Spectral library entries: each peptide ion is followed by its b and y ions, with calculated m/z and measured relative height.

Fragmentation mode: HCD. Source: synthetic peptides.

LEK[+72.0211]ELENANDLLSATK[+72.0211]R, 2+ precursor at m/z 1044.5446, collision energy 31
175.119 41 y1+
243.134 16 b2+
375.235 19 y2+
443.250 100 b3+
476.283 39 y3+
500.253 6 b8++
545.299 4 y9++
547.320 31 y4+
572.293 58 b4+
634.352 100 y5+
685.377 16 b5+
747.436 40 y6+
771.388 1 b13++
814.419 8 b6+
857.431 1 b15++
860.520 17 y7+
923.481 3 y15++
928.462 9 b7+
975.547 15 y8+
999.499 9 b8+
1089.590 38 y9+
1113.542 3 b9+
1160.627 33 y10+
1228.569 2 b10+
1274.670 41 y11+
1341.653 2 b11+
1403.713 26 y12+
1454.737 1 b12+
1516.797 12 y13+
1541.769 2 b13+
1612.807 1 b14+
1645.839 11 y14+
1845.955 1 y15+

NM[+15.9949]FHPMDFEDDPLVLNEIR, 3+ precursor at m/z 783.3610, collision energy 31
175.119 42 y1+
262.086 10 b2+
266.148 1 y4++
288.203 28 y2+
322.690 1 y5++
372.224 1 y6++
409.154 6 b3+
417.246 9 y3+
445.170 3 b7++
477.293 29 y8++
518.704 2 b8++
531.289 47 y4+
546.213 20 b4+
583.226 9 b9++
640.739 7 b10++
643.266 1 b5+
644.373 100 y5+
698.253 13 b11++
743.441 95 y6+
746.779 8 b12++
774.306 4 b6+
803.321 5 b13++
856.525 29 y7+
889.333 14 b7+
909.397 1 b15++
953.578 52 y8+
1036.401 11 b8+
1068.605 9 y9+
1087.482 1 b18++
1165.444 6 b9+
1183.632 6 y10+
1280.471 4 b10+
1312.674 1 y11+
1395.498 24 b11+
1459.743 1 y12+
1492.551 1 b12+
1605.635 2 b13+

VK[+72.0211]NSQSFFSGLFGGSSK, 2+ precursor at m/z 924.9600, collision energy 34
147.113 27 y1+
234.145 34 y2+
300.192 100 b2+
321.177 17 y3+
378.198 24 y4+
414.235 38 b3+
435.220 77 y5+
501.267 16 b4+
582.288 85 y6+
629.325 5 b5+
695.372 20 y7+
716.357 5 b6+
752.394 49 y8+
839.426 68 y9+
986.494 62 y10+
1097.526 6 b9+
1133.563 35 y11+
1154.548 5 b10+
1220.595 58 y12+
1348.653 8 y13+
1435.685 23 y14+
1549.728 30 y15+

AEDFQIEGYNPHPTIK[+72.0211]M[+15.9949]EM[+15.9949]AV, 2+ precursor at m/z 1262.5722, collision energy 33
201.087 32 b2+
316.114 100 b3+
336.159 11 y3+
463.182 35 b4+
591.241 32 b5+
704.325 11 b6+
812.353 6 y6+
833.368 7 b7+
925.437 7 y7+
1123.537 16 y9+
1357.649 14 y11+
1691.777 13 y14+

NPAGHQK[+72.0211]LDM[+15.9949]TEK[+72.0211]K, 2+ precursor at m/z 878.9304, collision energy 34
147.113 37 y1+
212.103 11 b2+
283.140 7 b3+
340.162 8 b4+
1281.589 42 b11+
1410.632 100 b12+

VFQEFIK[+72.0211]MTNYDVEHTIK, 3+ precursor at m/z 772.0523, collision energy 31
147.113 43 y1+
247.144 94 b2+
260.197 20 y2+
361.245 33 y3+
375.203 44 b3+
421.224 1 y7++
498.303 59 y4+
502.756 9 y8++
504.245 33 b4+
559.777 3 y9++
610.301 21 y10++
627.346 50 y5+
651.314 12 b5+
675.822 17 y11++
726.414 40 y6+
764.398 10 b6+
775.880 27 y12++
832.422 8 y13++
841.441 72 y7+
905.956 31 y14++
964.514 6 b7+
970.477 14 y15++
1004.505 64 y8+
1034.506 2 y16++
1084.522 7 b17++
1095.554 2 b8+
1118.548 37 y9+
1219.595 100 y10+
1350.636 87 y11+
1550.752 25 y12+
1663.836 2 y13+

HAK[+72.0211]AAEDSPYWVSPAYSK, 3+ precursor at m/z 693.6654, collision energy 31
147.113 39 y1+
209.103 6 b2+
234.145 58 y2+
276.150 5 b5++
283.153 6 y5++
340.672 7 b6++
397.208 10 y3+
409.219 13 b3+
441.701 4 b8++
469.243 22 y8++
480.257 22 b4+
551.294 19 b5+
565.298 49 y5+
599.301 4 y10++
652.330 46 y6+
680.336 11 b6+
751.398 34 y7+
795.363 27 b7+
882.395 32 b8+
937.478 100 y8+
971.465 6 y17++
979.448 1 b9+
1100.541 5 y9+
1197.594 4 y10+

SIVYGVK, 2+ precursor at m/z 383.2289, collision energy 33
147.113 84 y1+
201.123 54 b2+
246.181 23 y2+
300.192 1 b3+
303.203 71 y3+
466.266 74 y4+
565.334 100 y5+
619.345 2 b6+
678.419 3 y6+

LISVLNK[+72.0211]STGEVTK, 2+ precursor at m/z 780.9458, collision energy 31
147.113 27 y1+
227.175 100 b2+
248.160 44 y2+
314.207 53 b3+
347.229 16 y3+
361.190 1 y7++
413.276 30 b4+
461.248 5 y8++
464.279 1 b8++
476.271 13 y4+
518.269 8 y9++
526.360 5 b5+
533.293 22 y5+
574.812 11 y10++
624.346 2 y11++
634.341 29 y6+
640.403 5 b6+
721.373 81 y7+
724.404 5 y13++
840.519 5 b7+
921.489 44 y8+
927.551 1 b8+
1035.532 89 y9+
1085.620 1 b10+
1148.616 71 y10+
1214.663 1 b11+
1247.684 17 y11+
1313.731 1 b12+
1334.716 82 y12+
1447.800 2 y13+

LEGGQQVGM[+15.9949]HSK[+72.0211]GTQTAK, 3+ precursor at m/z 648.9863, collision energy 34
147.113 21 y1+
218.150 26 y2+
243.134 89 b2+
300.155 14 b3+
319.198 28 y3+
357.177 5 b4+
447.256 8 y4+
485.235 4 b5+
515.270 19 y9++
548.304 10 y5+
605.325 37 y6+
613.294 20 b6+
617.298 55 y11++
666.832 43 y12++
730.862 12 y13++
805.441 34 y7+
823.402 22 y15++
851.912 100 y16++
892.473 55 y8+
916.419 17 b9+
916.434 17 y17++
1029.532 33 y9+
1176.568 7 y10+
1233.589 48 y11+
1332.658 7 y12+